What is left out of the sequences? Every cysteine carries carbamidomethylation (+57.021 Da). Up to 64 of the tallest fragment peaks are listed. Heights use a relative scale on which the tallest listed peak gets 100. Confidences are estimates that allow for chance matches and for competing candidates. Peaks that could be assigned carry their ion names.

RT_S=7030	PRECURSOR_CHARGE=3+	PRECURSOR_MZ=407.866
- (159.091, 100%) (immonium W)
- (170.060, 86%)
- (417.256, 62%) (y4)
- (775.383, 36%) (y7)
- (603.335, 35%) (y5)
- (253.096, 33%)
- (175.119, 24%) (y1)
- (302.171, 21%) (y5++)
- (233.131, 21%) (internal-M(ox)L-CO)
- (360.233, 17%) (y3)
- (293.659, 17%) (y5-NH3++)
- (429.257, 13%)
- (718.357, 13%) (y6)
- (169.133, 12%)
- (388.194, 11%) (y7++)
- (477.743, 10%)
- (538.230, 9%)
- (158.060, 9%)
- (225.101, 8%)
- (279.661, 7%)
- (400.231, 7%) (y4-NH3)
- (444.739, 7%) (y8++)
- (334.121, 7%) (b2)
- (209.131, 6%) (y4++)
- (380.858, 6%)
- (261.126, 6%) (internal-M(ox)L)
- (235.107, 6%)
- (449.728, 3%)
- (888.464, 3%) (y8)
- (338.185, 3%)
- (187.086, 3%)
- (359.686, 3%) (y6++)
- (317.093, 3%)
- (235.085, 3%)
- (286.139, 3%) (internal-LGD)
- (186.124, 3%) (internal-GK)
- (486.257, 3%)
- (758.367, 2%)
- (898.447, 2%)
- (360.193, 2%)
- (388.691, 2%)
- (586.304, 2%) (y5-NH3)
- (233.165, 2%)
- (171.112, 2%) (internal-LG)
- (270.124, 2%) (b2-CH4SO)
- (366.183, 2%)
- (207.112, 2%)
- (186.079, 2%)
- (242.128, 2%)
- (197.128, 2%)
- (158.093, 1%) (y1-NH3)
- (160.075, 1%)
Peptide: WM(ox)LGDWGGKR
Match probability: 0.99
PTMs: oxidation on M2
Intensity explained: 63%
Backbone bonds with an ion: 7 of 9
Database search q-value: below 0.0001
Precursor neutral mass: 1220.576 Da

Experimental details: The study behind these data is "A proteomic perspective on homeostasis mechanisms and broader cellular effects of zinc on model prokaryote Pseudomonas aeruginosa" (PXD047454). Taxonomy: Pseudomonas aeruginosa PAO1. Digest: trypsin. The peptides were measured on Q Exactive.